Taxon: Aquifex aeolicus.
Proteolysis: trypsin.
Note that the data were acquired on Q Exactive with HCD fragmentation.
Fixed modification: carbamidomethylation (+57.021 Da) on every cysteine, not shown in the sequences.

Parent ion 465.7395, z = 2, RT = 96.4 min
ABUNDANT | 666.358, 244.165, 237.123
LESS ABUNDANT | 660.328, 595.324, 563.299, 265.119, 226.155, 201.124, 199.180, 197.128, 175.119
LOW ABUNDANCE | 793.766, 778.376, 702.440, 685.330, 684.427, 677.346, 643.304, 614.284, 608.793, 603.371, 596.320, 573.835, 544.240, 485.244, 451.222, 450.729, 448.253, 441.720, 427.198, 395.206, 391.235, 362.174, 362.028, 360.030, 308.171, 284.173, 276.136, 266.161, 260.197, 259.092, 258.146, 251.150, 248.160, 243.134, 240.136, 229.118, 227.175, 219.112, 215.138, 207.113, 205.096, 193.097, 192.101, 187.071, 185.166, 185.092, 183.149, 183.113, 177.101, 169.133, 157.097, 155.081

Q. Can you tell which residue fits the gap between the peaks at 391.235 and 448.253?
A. Peak-to-peak difference 57.018; matches glycine (G), residue mass 57.021.

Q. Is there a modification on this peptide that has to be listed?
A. Modifications to report: none.

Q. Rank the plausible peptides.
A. TYAFGFPK
Conf.: almost certain

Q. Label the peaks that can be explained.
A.
y2: 244.165
y3: 391.235
y4: 448.253
y5: 595.324
y6: 666.358
b2: 265.119
y2-H2O: 226.155
a2: 237.123
int. FG-CO: 177.101
int. FG: 205.096
int. AF: 219.112
int. AFG: 276.136